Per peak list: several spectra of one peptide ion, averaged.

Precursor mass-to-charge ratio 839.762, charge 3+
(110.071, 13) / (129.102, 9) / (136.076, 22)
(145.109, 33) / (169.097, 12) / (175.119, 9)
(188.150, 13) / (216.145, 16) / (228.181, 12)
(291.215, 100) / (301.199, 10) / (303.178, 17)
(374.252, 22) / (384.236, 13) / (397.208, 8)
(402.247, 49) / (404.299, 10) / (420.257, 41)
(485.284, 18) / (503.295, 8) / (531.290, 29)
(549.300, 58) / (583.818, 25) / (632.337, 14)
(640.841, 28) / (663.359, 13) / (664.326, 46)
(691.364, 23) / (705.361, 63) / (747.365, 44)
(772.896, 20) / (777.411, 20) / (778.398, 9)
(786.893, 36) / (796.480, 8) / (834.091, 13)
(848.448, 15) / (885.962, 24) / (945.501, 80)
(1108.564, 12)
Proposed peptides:
1. [iTRAQ4plex]-ASVTEDFK[iTRAQ4plex]NEYPAIDEEK[iTRAQ4plex] - secure
Mods: an iTRAQ 4-plex tag on the N-terminus, an iTRAQ 4-plex tag on K8 and an iTRAQ 4-plex tag on K18; Bond coverage: 16 of 17
Labelled peaks:
mz,ion
136.076,Y immonium
145.109,intact tag
169.097,int PA
188.150,a(1)
216.145,b(1)
291.215,y(1)
303.178,b(2)
374.252,a(3)
384.236,b(3)-18
397.208,int PAID
402.247,b(3)
420.257,y(2)
485.284,b(4)-18
503.295,b(4)
531.290,y(3)-18
549.300,y(3)
583.818,b(8)^2+
632.337,b(5)
640.841,b(9)^2+
663.359,int FK[iTRAQ4plex]NE
664.326,y(4)
705.361,b(10)^2+
747.365,b(6)
777.411,y(5)
786.893,b(11)^2+
834.091,parent-17^3+
848.448,y(6)
885.962,y(12)^2+
945.501,y(7)
1108.564,y(8)

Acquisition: The sample was sourced from Plasmodium falciparum. Fragmentation used: HCD.